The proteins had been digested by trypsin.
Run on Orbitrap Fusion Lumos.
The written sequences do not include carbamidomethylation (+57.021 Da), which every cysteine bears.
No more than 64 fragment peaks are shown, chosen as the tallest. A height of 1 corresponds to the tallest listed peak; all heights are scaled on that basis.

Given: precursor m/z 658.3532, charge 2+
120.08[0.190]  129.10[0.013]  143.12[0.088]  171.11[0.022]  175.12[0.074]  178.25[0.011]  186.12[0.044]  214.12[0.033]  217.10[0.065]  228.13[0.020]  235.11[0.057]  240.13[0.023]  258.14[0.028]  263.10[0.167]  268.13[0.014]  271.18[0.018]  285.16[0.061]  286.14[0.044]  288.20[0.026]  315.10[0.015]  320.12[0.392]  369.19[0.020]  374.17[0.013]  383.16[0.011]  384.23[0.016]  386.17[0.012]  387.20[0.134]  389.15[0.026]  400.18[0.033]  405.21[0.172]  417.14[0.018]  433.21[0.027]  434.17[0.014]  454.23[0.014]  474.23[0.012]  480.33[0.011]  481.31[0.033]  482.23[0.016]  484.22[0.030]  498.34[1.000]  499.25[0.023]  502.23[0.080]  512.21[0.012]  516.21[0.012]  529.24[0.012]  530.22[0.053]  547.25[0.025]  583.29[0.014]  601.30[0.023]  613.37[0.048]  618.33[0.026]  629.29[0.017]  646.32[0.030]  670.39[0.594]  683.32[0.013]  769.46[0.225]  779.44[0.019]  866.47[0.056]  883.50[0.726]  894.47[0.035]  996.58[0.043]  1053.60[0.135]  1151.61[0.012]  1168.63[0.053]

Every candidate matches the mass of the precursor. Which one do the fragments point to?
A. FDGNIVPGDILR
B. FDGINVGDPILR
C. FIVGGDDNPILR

Chosen: B (FDGINVGDPILR). The number of matched b and y ions is 12 for A, 15 for B and 4 for C.

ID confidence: almost certain, 99%
Interpreted peaks:
y1+ 175.12
y2+ 288.20
y4+ 498.34
y5+ 613.37
y6+ 670.39
y7+ 769.46
y8+ 883.50
y9+ 996.58
y10+ 1053.60
y11+ 1168.63
b2+ 263.10
b3+ 320.12
b4+ 433.21
b5+ 547.25
b6+ 646.32
y2-NH3+ 271.18
y4-H2O+ 480.33
y4-NH3+ 481.31
y8-NH3+ 866.47
y11-NH3+ 1151.61
b5-H2O+ 529.24
b5-NH3+ 530.22
b6-NH3+ 629.29
a2+ 235.11
a4+ 405.21
a6+ 618.33
int(GI-CO) 143.12
int(GI) 171.11
int(NV-CO) 186.12
int(NV) 214.12
int(IN) 228.13
int(GIN) 285.16
int(DGI) 286.14
int(GINV) 384.23
int(NVGD) 386.17
int(DGIN) 400.18
immonium F 120.08